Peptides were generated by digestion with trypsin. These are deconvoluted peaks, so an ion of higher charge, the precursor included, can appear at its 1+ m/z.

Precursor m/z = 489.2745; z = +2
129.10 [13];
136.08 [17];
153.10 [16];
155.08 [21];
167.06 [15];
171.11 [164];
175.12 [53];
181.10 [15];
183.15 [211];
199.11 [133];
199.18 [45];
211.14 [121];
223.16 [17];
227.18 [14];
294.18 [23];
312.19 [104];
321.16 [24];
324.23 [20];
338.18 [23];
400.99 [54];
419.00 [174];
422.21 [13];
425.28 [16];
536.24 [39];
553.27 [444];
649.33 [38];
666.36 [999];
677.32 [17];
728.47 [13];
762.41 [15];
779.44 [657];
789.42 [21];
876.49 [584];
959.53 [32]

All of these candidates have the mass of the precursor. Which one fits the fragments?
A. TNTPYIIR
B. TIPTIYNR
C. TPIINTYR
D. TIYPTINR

Choice C (TPIINTYR). b and y ions with a match: 2 for A, 4 for B, 9 for C and 2 for D.

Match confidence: confident
Annotation: immonium Y at 136.08 | a2 at 171.11 | y1 at 175.12 | b2-18 at 181.10 | int(PI-28) at 183.15 | b2 at 199.11 | int(II-28) at 199.18 | int(PI) at 211.14 | int(II) at 227.18 | b3-18 at 294.18 | b3 at 312.19 | y2-17 at 321.16 | int(PII) at 324.23 | y2 at 338.18 | y3-17 at 422.21 | b4 at 425.28 | y4-17 at 536.24 | y4 at 553.27 | y5-17 at 649.33 | y5 at 666.36 | y6-17 at 762.41 | y6 at 779.44 | y7 at 876.49